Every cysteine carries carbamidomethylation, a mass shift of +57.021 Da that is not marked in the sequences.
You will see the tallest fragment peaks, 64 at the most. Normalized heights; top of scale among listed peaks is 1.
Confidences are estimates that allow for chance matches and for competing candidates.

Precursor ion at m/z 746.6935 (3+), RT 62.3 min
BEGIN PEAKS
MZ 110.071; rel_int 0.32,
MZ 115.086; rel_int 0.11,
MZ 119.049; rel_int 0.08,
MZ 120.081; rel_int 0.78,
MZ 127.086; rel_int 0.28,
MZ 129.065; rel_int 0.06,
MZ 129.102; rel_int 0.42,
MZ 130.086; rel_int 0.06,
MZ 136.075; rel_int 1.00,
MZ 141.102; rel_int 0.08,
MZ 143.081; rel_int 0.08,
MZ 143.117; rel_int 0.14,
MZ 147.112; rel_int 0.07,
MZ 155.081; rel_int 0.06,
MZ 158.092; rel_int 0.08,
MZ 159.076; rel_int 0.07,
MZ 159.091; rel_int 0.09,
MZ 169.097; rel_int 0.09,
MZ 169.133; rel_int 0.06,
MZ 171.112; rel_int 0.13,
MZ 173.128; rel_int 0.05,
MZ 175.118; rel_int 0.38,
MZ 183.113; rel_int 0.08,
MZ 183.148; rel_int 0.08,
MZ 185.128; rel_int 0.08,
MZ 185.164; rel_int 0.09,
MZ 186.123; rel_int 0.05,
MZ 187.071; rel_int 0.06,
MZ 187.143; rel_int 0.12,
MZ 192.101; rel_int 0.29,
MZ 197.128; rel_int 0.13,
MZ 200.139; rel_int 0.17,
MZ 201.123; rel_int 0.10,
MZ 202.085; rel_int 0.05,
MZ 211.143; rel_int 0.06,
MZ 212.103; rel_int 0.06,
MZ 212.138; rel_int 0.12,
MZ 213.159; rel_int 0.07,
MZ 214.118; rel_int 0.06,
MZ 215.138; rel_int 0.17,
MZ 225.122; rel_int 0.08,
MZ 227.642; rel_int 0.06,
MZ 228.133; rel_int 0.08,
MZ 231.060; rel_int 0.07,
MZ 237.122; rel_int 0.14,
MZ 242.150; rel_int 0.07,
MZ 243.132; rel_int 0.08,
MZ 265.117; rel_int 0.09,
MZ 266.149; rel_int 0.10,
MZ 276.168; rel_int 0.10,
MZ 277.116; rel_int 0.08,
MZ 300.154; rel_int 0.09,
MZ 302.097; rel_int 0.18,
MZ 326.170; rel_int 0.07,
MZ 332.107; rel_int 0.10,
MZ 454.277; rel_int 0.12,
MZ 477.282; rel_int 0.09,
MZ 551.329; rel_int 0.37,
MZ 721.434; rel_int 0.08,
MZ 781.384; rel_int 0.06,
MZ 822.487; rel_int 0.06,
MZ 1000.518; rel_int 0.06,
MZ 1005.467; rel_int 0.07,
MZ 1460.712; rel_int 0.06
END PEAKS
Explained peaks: 175.118 (y1), 781.384 (y6), 1005.467 (y8), 1460.712 (y13), 265.117 (b2), 158.092 (y1-17), 237.122 (a2), 214.118 (int AAA), 242.150 (int VAA), 300.154 (int DAL), 302.097 (int DDA), 332.107 (int TDD), 110.071 (imm(H)), 136.075 (imm(Y))
Sequence: YTDDALVAAAELSHQYISDR [0.90]
Modified residues: none
Chemical formula: C97H148N26O35
Precursor error: -0.6 ppm
Intensity explained: 31%
Precursor neutral mass: 2237.059 Da
Order not shown by the fragments: Y1-T2, D3-V7, A8-L12, S13-H14, Q15-D19

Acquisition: Proteolytic enzyme: trypsin. Fragmentation method: HCD.